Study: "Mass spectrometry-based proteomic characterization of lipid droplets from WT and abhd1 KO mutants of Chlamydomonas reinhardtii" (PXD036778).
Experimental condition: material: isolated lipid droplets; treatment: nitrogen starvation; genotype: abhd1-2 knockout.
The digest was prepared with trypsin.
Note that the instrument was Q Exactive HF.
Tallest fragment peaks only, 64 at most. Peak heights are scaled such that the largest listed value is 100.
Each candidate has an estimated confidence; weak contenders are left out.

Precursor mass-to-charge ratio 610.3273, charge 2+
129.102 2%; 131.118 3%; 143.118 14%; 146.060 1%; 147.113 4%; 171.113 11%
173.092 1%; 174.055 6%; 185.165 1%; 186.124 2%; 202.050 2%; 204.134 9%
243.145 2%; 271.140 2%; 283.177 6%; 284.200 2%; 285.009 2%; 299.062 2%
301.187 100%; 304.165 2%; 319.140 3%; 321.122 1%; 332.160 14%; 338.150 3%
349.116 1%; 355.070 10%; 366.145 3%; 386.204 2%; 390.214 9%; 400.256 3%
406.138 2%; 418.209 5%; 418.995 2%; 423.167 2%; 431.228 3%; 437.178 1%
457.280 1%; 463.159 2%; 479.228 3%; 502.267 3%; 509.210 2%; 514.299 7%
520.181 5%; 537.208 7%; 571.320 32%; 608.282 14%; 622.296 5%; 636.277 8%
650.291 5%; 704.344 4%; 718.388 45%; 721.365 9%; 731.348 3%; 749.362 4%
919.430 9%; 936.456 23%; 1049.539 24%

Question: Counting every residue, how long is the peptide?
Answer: 12 residues in total.

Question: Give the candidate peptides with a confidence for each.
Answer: AVLW(diox)FGGGVPGK (confidence 0.90)

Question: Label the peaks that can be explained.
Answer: 129.10: y1-H2O, 143.12: a2, 147.11: y1, 171.11: b2, 186.12: y2-H2O, 204.13: y2, 271.14: internal GGGV, 283.18: y3-H2O, 284.20: b3, 301.19: y3, 304.17: internal LW(diox)-CO, 319.14: internal FGGG, 332.16: internal LW(diox), 338.15: internal W(diox)F-CO, 366.15: internal W(diox)F, 400.26: y4, 423.17: internal W(diox)FG, 431.23: internal VLW(diox), 457.28: y5, 479.23: internal LW(diox)F, 502.27: b4, 514.30: y6, 571.32: y7, 718.39: y8, 919.43: y9-NH3, 936.46: y9, 1049.54: y10

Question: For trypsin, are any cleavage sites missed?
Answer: None were missed.

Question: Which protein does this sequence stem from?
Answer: Betaine lipid synthase (BTA1, Q6DN05), residues 482 to 493.

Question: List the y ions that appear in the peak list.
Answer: y1, y2, y3, y4, y5, y6, y7, y8, y9 and y10.

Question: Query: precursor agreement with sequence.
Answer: Taking 610.3271 as the calculated m/z, the error equals +0.3 ppm.